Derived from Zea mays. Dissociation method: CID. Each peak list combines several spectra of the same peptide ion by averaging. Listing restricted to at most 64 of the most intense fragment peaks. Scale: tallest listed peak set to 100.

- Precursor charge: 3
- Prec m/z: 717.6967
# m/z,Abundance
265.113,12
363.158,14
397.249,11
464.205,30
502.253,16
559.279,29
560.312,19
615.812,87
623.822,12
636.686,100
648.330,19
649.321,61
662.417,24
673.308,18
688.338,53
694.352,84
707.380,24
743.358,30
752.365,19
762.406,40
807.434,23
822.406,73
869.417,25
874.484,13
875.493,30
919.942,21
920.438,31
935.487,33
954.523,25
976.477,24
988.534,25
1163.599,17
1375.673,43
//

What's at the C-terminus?
K (lysine).

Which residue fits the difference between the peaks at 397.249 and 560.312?
The gap equals 163.063 and corresponds to tyrosine (Y), which has a residue mass of 163.063.

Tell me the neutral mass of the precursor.
2150.068 Da, calculated as (m/z − 1.00728) × 3.

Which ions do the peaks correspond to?
m/z 397.249: y3
m/z 560.312: y4
m/z 707.380: y5
m/z 822.406: y6
m/z 935.487: y7
m/z 1163.599: y9
m/z 1375.673: y11
m/z 688.338: y11++
m/z 752.365: y12++
m/z 869.417: y14++
m/z 919.942: y15++
m/z 976.477: y16++
m/z 648.330: b6
m/z 743.358: y12-H2O++
m/z 559.279: b5-H2O
m/z 265.113: int(TY)
m/z 363.158: int(YAQ)
m/z 464.205: int(TYAQ)
m/z 920.438: y15++ iso1

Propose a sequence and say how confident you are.
AQITYAQPDDLIDFYHLK (0.99)

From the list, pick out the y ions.
y3, y4, y5, y6, y7, y9, y11, y12, y14, y15 and y16.

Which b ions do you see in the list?
b6.

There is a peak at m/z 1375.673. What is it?
Ion: y11. m/z: 1375.673. Corresponds to the last 11 residues (PDDLIDFYHLK), charge 1+.